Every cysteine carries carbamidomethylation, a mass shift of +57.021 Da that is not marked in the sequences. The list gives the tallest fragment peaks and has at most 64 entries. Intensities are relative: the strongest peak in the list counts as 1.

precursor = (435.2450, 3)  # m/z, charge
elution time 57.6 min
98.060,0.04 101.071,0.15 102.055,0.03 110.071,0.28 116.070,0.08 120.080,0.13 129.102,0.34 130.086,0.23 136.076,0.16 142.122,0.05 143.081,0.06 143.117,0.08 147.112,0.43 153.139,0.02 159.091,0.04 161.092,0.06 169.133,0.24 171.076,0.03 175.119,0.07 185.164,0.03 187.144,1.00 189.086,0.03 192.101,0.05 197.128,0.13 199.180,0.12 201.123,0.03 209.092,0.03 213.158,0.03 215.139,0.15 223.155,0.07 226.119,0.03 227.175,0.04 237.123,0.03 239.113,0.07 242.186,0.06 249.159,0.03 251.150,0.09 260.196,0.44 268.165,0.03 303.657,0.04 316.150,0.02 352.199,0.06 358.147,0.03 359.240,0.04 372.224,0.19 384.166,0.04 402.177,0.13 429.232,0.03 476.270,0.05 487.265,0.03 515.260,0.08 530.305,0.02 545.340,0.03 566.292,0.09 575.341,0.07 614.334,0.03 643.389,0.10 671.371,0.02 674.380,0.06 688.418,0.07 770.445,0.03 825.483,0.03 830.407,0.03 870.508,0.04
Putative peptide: TLYTHIVTDIK
Confidence in the match: very strong, 99%
Other contenders: -
PTMs: none
Molecular formula: C60H98N14O18
Calculated monoisotopic mass: 1302.7184 Da
Precursor mass error: -4.0 ppm
Bond coverage: 7 of 10
Source protein: Protein SDA1 homolog (SDAD1, Q9NVU7)
Species: Homo sapiens
Neutral mass: 1302.713 Da
Order taken from the database: T1-L2, Y3-T4, T8-D9
Marked peaks: 110.07 = Imm-H, 129.10 = y1-H2O, 130.09 = y1-NH3, 136.08 = Imm-Y, 147.11 = y1, 185.16 = internal IV-CO, 187.14 = a2, 197.13 = b2-H2O, 201.12 = internal VT, 213.16 = internal IV, 215.14 = b2, 223.16 = internal HI-CO, 239.11 = internal TH, 242.19 = y2-H2O, 251.15 = internal HI, 260.20 = y2, 316.15 = internal VTD, 352.20 = internal THI, 384.17 = internal YTH-H2O, 402.18 = internal YTH, 429.23 = internal IVTD, 476.27 = y4, 515.26 = internal LYTH, 575.34 = y5, 688.42 = y6, 825.48 = y7

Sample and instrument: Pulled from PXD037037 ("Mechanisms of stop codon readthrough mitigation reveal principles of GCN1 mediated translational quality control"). Organisms in this study: Caenorhabditis elegans and Homo sapiens. Digestion of the proteins employed trypsin. Instrument: Q Exactive HF; fragmentation: HCD.